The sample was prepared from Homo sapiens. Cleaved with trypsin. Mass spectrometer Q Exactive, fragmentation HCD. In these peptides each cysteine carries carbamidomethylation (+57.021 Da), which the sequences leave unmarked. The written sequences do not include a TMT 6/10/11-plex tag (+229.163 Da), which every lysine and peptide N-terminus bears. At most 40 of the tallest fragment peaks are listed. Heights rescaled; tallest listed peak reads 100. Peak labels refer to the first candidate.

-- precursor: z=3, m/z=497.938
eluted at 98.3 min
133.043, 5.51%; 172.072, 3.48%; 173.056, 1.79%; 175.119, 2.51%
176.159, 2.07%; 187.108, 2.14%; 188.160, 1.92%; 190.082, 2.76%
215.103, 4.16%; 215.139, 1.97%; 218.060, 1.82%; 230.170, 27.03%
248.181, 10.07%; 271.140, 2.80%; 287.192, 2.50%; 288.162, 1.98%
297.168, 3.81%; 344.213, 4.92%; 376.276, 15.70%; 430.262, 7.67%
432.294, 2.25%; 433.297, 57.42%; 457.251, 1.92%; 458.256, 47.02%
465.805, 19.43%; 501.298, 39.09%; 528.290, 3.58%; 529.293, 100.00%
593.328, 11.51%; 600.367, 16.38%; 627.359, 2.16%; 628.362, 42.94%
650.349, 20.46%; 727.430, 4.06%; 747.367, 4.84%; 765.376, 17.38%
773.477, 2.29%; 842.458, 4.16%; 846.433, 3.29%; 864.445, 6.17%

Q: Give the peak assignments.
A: 376.276 -> y1, 433.297 -> y2, 593.328 -> y3, 297.168 -> y3^2+, 650.349 -> y4, 765.376 -> y5, 864.445 -> y6, 287.192 -> b1, 344.213 -> b2, 458.256 -> b3, 529.293 -> b4, 628.362 -> b5, 727.430 -> b6, 842.458 -> b7, 747.367 -> y5-H2O, 846.433 -> y6-H2O, 430.262 -> a3, 501.298 -> a4, 600.367 -> a5, 172.072 -> int. GN, 173.056 -> int. DG, 187.108 -> int. VD-CO, 215.103 -> int. VD, 218.060 -> int. GC, 133.043 -> imm C(cam), 230.170 -> intact tag

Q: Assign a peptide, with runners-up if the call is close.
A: GGNAVVDGCGK
Probability: 99%